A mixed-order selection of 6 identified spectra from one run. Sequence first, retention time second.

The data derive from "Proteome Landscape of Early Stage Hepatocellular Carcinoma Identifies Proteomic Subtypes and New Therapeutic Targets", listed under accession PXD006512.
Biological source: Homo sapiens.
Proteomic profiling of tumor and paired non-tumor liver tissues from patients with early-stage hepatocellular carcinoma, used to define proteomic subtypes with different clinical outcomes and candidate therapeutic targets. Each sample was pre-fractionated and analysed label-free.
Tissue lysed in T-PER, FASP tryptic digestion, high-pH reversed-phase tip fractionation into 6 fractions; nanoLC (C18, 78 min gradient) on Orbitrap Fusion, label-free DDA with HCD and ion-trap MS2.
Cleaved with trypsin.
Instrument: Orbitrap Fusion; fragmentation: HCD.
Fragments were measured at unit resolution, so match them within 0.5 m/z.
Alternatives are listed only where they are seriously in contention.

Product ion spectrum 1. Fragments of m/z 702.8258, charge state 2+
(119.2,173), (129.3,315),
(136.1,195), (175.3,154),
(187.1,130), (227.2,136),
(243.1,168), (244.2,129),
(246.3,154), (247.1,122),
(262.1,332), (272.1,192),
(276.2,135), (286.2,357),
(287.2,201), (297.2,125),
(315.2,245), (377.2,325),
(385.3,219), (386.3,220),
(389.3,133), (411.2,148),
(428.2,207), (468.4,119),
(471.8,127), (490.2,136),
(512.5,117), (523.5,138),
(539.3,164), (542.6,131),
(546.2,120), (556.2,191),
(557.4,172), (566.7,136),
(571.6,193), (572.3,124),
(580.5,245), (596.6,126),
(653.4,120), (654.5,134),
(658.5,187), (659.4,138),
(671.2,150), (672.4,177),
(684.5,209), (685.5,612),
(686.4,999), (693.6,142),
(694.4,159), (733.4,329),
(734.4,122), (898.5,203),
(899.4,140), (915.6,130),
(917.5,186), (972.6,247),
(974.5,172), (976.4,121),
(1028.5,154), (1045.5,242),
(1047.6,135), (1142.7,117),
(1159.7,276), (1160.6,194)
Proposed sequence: TC(+57.02)DIKDPSQNIN
Match confidence: very high, 99%
Matched peaks:
262.1 b2
733.4 b6
377.2 b3
1159.7 b10
1045.5 b9
898.5 y8-NH3
1160.6 b10 13C
917.5 b8
672.4 y6
246.3 y2
1028.5 y9 or b9-NH3
490.2 b4
915.6 y8
572.3 y10^2
734.4 b6 13C
tR = 19.9 min

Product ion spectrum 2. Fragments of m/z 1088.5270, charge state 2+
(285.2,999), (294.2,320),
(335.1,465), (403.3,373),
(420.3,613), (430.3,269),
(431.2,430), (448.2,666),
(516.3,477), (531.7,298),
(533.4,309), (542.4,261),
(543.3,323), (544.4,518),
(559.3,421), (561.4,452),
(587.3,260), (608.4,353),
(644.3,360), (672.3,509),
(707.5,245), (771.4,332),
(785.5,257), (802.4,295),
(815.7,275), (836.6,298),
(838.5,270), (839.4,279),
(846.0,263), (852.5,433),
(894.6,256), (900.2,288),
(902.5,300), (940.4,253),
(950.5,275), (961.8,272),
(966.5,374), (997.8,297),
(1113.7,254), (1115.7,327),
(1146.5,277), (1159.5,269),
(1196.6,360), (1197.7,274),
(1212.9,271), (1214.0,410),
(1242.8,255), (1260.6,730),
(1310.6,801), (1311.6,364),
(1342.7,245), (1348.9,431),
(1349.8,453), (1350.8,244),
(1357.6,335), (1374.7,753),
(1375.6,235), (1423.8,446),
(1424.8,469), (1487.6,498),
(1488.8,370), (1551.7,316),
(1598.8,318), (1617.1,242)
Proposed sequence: IGNYLQLNTEQMYNSLM(+15.99)K
Match confidence: very high, 99%
Matched peaks:
285.2 b3
1374.7 y11
1260.6 y10
448.2 b4
544.4 b5-NH3
672.3 b6-NH3
1487.6 y12
561.4 b5
431.2 b4-NH3
1488.8 y12 13C
608.4 y5
771.4 y6
543.3 b5-H2O
294.2 y2
902.5 y7
802.4 b7
1159.5 y9
430.3 b4-H2O
785.5 b7-NH3
1375.6 y11 13C
tR = 67.1 min

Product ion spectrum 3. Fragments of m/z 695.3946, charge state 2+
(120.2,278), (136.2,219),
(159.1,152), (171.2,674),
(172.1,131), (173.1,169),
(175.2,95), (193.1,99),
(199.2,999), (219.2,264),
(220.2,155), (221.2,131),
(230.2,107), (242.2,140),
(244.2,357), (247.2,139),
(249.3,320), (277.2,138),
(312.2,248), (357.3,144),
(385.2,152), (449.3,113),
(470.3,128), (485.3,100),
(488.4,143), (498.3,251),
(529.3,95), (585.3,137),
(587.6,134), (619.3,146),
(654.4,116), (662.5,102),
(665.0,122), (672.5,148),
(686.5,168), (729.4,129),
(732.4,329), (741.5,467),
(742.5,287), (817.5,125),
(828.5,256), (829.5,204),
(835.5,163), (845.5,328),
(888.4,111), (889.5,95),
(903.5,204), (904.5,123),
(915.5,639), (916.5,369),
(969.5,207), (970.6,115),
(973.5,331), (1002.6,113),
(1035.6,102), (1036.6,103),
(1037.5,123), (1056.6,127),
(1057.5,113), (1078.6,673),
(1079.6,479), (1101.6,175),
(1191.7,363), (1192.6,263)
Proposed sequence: VVIYSSPGVMLPK
Match confidence: very high, 99%
Matched peaks:
199.2 b2
171.2 a2
1078.6 y10
915.5 y9
1079.6 y10 13C
741.5 y7
916.5 y9 13C
1191.7 y11
244.2 y2
742.5 y7 13C
1192.6 y11 13C
828.5 y8
312.2 b3
136.2 imm Y
686.5 precursor-H2O^2
357.3 y3
488.4 y4
470.3 y4-H2O
tR = 52.3 min

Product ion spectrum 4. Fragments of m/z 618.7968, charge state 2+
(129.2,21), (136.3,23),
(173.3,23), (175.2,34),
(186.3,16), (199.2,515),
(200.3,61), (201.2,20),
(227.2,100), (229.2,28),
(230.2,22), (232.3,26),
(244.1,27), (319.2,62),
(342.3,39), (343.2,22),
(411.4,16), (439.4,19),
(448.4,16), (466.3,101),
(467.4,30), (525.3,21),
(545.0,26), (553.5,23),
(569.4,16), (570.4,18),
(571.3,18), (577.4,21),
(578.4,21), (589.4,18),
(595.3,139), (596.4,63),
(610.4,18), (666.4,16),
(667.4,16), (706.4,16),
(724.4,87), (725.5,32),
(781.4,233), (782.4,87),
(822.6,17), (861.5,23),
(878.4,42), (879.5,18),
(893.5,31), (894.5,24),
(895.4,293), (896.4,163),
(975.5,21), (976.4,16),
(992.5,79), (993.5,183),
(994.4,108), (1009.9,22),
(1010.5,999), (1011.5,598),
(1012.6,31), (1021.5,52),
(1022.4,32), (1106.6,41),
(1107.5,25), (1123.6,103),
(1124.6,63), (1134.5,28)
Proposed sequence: LIDNGEEFSGR
Match confidence: very high, 99%
Matched peaks:
1010.5 y9
1011.5 y9 13C
199.2 a2
895.4 y8
781.4 y7
993.5 y9-NH3
896.4 y8 13C
595.3 y5
994.4 y9-NH3 13C
1123.6 y10
466.3 y4
227.2 b2
782.4 y7 13C
724.4 y6
992.5 y9-H2O
596.4 y5 13C
1124.6 y10 13C
319.2 y3
878.4 y8-NH3
1106.6 y10-NH3
342.3 b3
175.2 y1
725.5 y6 13C
467.4 y4 13C
232.3 y2
1107.5 y10-NH3 13C
578.4 y5-NH3
577.4 y5-H2O
879.5 y8-NH3 13C
706.4 y6-H2O
tR = 28.3 min

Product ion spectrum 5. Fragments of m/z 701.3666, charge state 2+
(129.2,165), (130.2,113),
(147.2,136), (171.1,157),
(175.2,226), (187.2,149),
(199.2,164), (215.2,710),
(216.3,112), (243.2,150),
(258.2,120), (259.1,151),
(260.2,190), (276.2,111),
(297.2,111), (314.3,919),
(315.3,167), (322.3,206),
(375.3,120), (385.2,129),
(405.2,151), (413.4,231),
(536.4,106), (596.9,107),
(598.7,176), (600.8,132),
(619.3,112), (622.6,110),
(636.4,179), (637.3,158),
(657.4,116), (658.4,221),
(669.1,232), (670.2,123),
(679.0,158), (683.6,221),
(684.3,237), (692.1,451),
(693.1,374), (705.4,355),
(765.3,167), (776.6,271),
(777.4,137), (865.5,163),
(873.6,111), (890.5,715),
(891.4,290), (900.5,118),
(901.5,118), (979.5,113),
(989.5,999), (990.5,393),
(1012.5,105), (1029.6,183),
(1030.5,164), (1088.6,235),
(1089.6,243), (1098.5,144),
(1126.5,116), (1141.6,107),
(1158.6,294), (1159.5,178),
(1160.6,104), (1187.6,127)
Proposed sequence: VDVVVNASNEDLK
Match confidence: very high, 99%
Matched peaks:
989.5 y9
314.3 b3
890.5 y8
215.2 b2
692.1 precursor-H2O^2
990.5 y9 13C
705.4 y6
891.4 y8 13C
776.6 y7
1088.6 y10
413.4 b4
260.2 y2
129.2 y1-H2O
243.2 y2-NH3
187.2 a2
777.4 y7 13C
147.2 y1
385.2 a4
1187.6 y11
375.3 y3
tR = 33.4 min

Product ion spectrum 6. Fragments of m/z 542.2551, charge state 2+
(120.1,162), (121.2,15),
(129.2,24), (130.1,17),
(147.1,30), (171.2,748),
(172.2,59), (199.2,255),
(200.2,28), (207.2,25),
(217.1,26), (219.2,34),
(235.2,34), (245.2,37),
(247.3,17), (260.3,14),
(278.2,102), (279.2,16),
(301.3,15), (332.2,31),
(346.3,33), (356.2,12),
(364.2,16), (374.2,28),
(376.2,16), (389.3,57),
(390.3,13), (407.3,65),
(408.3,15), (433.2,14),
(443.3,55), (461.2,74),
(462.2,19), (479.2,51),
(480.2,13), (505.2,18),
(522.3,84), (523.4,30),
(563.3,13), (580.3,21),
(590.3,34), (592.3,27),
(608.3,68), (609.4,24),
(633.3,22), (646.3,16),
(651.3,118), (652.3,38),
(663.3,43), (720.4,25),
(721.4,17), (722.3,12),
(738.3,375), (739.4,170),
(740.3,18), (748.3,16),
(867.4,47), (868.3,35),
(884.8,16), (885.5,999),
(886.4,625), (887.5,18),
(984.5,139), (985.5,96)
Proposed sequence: VVFSEDEMK
Match confidence: very high, 99%
Matched peaks:
885.5 y7
171.2 a2
886.4 y7 13C
738.3 y6
199.2 b2
739.4 y6 13C
120.1 imm F
984.5 y8
651.3 y5
278.2 y2
985.5 y8 13C
522.3 y4
407.3 y3
389.3 y3-H2O
443.3 y7^2
867.4 y7-H2O
652.3 y5 13C
346.3 b3
523.4 y4 13C
147.1 y1
720.4 y6-H2O
129.2 y1-H2O
633.3 y5-H2O
408.3 y3 13C
433.2 b4
tR = 32.3 min